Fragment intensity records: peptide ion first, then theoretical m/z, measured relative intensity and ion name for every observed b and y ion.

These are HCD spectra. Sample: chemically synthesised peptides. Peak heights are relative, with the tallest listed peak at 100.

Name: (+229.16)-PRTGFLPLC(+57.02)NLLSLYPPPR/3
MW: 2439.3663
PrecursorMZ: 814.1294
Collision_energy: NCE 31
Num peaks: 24
175.119 15 y1
233.642 12 y4++
369.224 14 y3
451.276 17 b6++
466.277 100 y4
499.803 27 b7++
556.345 23 b8++
629.341 42 y5
636.360 30 b9++
693.382 75 b10++
742.425 22 y6
749.924 76 b11++
770.421 11 y13++
806.466 46 b12++
829.457 84 y7
849.982 44 b13++
901.546 30 b6
906.524 32 b14++
942.541 71 y8
988.055 35 b15++
1055.625 12 y9
1111.682 15 b8
1169.668 22 y10
1329.698 13 y11

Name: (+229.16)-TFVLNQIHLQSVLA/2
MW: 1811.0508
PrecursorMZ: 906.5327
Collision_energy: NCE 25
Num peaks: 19
331.218 3 b1
478.286 3 b2
517.298 7 y5
577.355 6 b3
591.845 36 b8++
630.382 4 y6
648.387 36 b9++
690.439 6 b4
712.417 76 b10++
755.933 58 b11++
767.441 12 y7
804.482 3 b5
805.467 91 b12++
862.009 100 b13++
932.540 12 b6
1045.624 18 b7
1182.683 9 b8
1235.711 3 y11
1295.767 7 b9

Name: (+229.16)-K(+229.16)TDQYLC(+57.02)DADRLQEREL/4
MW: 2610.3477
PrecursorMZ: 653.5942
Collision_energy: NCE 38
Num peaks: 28
132.102 3 y1
294.218 8 b1++
344.742 3 b2++
402.255 100 b3++
417.246 11 y3
466.284 39 b4++
472.270 33 y7++
546.288 8 y4
547.816 47 b5++
565.302 64 y9++
587.428 3 b1
604.358 25 b6++
608.982 8 b11+++
622.815 3 y10++
674.347 17 y5
684.373 8 b7++
689.363 6 b13+++
702.830 8 y11++
732.377 8 b14+++
741.887 50 b8++
759.372 6 y12++
777.405 3 b9++
787.431 14 y6
803.503 3 b3
834.919 11 b10++
840.904 6 y13++
904.933 17 y14++
1012.971 3 y16++

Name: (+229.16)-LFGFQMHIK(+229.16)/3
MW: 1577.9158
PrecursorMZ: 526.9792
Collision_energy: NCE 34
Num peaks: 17
313.713 56 y3++
343.254 8 b1
376.276 88 y1
379.233 14 y4++
489.360 100 y2
516.797 2 y6++
545.307 4 y7++
545.789 35 b7++
547.344 34 b3
602.331 7 b8++
618.842 6 y8++
626.419 42 y3
694.413 28 b4
757.459 12 y4
822.471 41 b5
953.512 28 b6
1090.571 1 b7

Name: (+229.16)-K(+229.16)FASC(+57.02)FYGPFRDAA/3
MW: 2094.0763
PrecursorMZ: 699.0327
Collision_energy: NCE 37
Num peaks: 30
161.092 6 y2
276.119 1 y3
294.218 45 b1++
338.674 5 y6++
367.185 1 y7++
367.752 43 b2++
403.270 58 b3++
432.220 12 y4
446.786 40 b4++
526.802 100 b5++
579.289 8 y5
587.428 14 b1
600.336 84 b6++
676.341 30 y6
681.868 33 b7++
710.378 70 b8++
733.363 66 y7
734.497 6 b2
805.534 6 b3
832.439 5 b10++
892.566 6 b4
896.426 39 y8
1043.495 18 y9
1052.596 6 b5
1199.665 4 b6
1203.525 8 y10
1290.557 15 y11
1361.594 6 y12
1419.750 2 b8
1508.663 9 y13

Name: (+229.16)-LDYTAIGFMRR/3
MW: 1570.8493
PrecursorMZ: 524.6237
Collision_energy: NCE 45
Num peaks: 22
175.119 61 y1
231.634 2 y3++
305.168 3 y4++
331.220 2 y2
333.679 5 y5++
343.254 17 b1
390.221 5 y6++
425.739 4 y7++
458.281 100 b2
462.261 3 y3
476.263 2 y8++
557.795 11 y9++
609.329 2 y4
615.308 3 y10++
621.345 36 b3
666.350 11 y5
722.392 30 b4
779.435 2 y6
793.429 13 b5
850.472 2 y7
951.519 1 y8
963.535 2 b7

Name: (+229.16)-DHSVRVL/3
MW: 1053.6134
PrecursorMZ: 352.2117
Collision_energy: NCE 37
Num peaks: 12
132.102 5 y1
231.170 5 y2
241.632 18 b2++
285.148 6 b3++
345.197 100 b1
355.719 2 y6++
387.271 18 y3
412.732 5 b5++
482.256 15 b2
486.340 20 y4
569.288 5 b3
573.372 34 y5

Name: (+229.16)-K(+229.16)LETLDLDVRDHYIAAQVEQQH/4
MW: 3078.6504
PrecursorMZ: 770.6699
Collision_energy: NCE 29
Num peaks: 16
156.077 79 y1
284.135 5 y2
412.194 5 y3
415.281 5 b3++
579.860 16 b6++
586.345 11 b11+++
686.386 11 b13+++
693.916 100 b8++
724.081 11 b14+++
747.760 16 b15+++
814.125 42 b17+++
847.148 16 b18+++
847.424 53 y14++
890.162 21 b19+++
932.848 16 b20+++
975.534 16 b21+++

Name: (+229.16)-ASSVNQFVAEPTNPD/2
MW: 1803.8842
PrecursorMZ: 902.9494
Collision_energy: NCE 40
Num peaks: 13
231.098 100 y2
301.207 23 b1
345.140 10 y3
388.239 18 b2
475.271 48 b3
543.241 9 y5
574.340 47 b4
688.383 49 b5
816.441 98 b6
963.510 62 b7
1062.578 28 b8
1133.615 15 b9
1262.658 7 b10

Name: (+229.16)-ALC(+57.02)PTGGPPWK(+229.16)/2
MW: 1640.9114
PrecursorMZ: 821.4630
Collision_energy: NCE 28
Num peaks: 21
301.207 43 b1
376.276 33 y1
414.291 56 b2
534.806 13 y8++
562.355 4 y2
574.322 100 b3
614.821 11 y9++
659.408 15 y3
671.375 4 b4
756.461 55 y4
772.422 16 b5
813.482 26 y5
829.444 15 b6
870.503 24 y6
886.465 44 b7
971.551 7 y7
983.518 4 b8
1068.604 77 y8
1228.635 21 y9
1266.650 5 b10
1341.719 10 y10

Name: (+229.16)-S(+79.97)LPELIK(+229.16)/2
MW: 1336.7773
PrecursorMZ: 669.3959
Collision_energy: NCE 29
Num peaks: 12
376.276 47 y1
397.169 58 b1
414.773 3 y5++
489.360 16 y2
510.253 19 b2
602.444 20 y3
731.486 4 y4
736.348 8 b4
828.539 100 y5
849.432 7 b5
941.623 28 y6
962.516 9 b6

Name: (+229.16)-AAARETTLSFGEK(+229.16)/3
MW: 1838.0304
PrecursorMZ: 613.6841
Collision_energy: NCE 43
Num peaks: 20
300.195 23 b4++
301.207 40 b1
364.716 7 b5++
372.244 48 b2
376.276 97 y1
443.282 52 b3
465.764 8 b7++
505.318 28 y2
522.306 5 b8++
562.340 100 y3
565.822 11 b9++
667.867 14 b11++
709.408 45 y4
732.388 12 b12++
769.922 6 y12++
796.440 60 y5
909.524 16 y6
930.521 6 b7
1010.572 11 y7
1111.620 7 y8